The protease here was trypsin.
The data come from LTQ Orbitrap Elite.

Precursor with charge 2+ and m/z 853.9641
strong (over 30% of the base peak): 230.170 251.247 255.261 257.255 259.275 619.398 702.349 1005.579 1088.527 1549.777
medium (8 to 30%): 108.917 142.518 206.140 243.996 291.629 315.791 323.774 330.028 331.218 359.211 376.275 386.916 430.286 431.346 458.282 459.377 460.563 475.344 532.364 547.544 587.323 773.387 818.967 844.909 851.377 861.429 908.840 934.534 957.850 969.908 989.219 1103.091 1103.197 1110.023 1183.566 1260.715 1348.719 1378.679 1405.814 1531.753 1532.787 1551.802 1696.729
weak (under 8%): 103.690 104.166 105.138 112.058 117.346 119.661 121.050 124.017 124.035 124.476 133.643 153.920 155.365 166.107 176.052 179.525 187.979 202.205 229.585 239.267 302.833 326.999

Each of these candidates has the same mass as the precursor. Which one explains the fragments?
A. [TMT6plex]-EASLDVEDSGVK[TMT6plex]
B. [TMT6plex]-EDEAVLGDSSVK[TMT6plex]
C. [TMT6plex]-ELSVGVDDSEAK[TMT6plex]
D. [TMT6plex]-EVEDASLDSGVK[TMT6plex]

D. In terms of matched b and y ions, the counts are 7 for A, 6 for B, 3 for C and 13 for D.

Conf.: 0.99
Matched peaks: 230.170 (intact tag) | 1005.579 (y8) | 702.349 (b4) | 619.398 (y4) | 1088.527 (b8) | 359.211 (b1) | 376.275 (y1) | 1348.719 (y11) | 587.323 (b3) | 773.387 (b5) | 430.286 (a2) | 934.534 (y7) | 331.218 (a1) | 458.282 (b2) | 532.364 (y3) | 475.344 (y2)